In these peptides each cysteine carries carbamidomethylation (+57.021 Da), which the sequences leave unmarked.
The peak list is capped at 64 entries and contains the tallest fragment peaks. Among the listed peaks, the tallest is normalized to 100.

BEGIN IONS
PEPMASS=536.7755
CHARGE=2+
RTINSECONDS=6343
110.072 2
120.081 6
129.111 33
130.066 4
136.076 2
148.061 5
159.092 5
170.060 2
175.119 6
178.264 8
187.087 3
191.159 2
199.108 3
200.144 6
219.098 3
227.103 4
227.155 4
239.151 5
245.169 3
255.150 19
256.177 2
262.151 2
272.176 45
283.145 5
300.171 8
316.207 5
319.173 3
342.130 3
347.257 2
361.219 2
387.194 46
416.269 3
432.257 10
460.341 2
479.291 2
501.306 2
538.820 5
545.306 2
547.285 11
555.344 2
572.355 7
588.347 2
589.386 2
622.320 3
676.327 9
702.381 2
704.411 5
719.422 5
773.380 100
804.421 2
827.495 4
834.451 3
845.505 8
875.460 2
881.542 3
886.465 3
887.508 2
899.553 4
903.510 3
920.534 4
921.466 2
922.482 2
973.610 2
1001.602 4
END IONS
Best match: WLPEDLGSR, firm
Elemental formula: C48H73N13O15
Theoretical neutral mass: 1071.5349 Da
Precursor mass error: +1.4 ppm
Bonds covered: 8 of 8
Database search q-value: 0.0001
Protein: Hypothetical conserved protein (RHE_CH02382, Q2K7M4)
Order taken from the database: none
Peaks accounted for:
175.12,y1
262.15,y2
319.17,y3
432.26,y4
547.29,y5
676.33,y6
773.38,y7
387.19,y7++
886.47,y8
300.17,b2
272.18,a2
199.11,int. PE-CO
227.10,int. PE
342.13,int. PED
159.09,immonium W

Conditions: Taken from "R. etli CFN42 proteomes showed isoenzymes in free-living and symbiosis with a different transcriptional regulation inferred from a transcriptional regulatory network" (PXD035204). The sample comes from Rhizobium etli CFN 42. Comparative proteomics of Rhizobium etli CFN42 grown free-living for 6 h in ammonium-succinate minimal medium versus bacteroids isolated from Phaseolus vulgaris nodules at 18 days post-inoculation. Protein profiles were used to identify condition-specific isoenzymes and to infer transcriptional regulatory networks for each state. Sample details: strain: CFN42; material: free-living cells; setting: free-living culture; time: 6 h growth; medium: minimal medium with ammonium chloride and succinate. Peptides were produced with trypsin as the protease. Spectra were acquired by HCD fragmentation; the instrument was LTQ.